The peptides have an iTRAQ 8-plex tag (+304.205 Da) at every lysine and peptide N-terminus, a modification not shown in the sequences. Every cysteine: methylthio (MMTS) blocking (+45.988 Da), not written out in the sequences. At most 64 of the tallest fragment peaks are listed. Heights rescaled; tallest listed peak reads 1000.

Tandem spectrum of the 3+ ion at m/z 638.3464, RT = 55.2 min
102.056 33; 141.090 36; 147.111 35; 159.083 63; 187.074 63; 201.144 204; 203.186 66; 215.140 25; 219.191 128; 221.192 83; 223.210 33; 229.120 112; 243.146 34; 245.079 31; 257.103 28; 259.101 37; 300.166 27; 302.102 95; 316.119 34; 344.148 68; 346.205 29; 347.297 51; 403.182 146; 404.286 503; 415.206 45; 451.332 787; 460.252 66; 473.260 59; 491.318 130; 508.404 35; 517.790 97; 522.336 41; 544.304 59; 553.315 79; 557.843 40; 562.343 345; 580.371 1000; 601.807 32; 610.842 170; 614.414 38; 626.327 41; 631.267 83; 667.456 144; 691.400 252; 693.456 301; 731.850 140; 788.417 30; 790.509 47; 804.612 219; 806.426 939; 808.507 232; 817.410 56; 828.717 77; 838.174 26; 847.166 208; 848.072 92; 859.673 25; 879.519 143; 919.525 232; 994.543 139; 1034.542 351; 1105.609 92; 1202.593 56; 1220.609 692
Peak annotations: [(451.33, "y1 +K"), (580.37, "y2 +E"), (693.46, "y3 +L"), (879.52, "y5 +AD"), (994.54, "y6 +D"), (404.29, "b1 +V"), (491.32, "b2 +S"), (562.34, "b3 +A"), (691.40, "b4 +E"), (806.43, "b5 +D"), (919.53, "b6 +L"), (1034.54, "b7 +D"), (1220.61, "b9 +AD"), (788.42, "b5-H2O"), (1202.59, "b9-H2O"), (187.07, "int(DA)"), (229.12, "int(DL)"), (245.08, "int(ED)"), (302.10, "int(DAD)"), (316.12, "int(AED)"), (344.15, "int(DLD)"), (102.06, "imm(E)")]
First choice: VSAEDLDADLEK (firm)
Modified residues: only the fixed ones | Calculated monoisotopic mass: 1912.0251 Da | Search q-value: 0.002 | Observed mass: 1912.017 Da

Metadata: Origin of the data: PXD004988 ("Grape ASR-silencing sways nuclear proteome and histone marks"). Sampled organism(s): Vitis vinifera. The study examines how RNAi knockdown of the grape ASR gene VvMSA affects the nuclear proteome of embryogenic cells. Nuclear proteins from wild-type and VvMSA-RNAi cells, four biological replicates each, were split into three sequential extraction fractions. Each fraction set was compared by iTRAQ 8-plex after SCX peptide fractionation. Experimental condition: strain: 41B embryogenic cell line; material: nuclei of embryogenic suspension cells; medium: half-strength MS medium with glycerol, maltose and naphthoxyacetic acid; extract: NaCl fraction (nucleosolic proteins); itraq mix: wild type (4 channels) and VvMSA-RNAi (4 channels). Digest: trypsin. Spectra were acquired on LTQ Orbitrap Velos.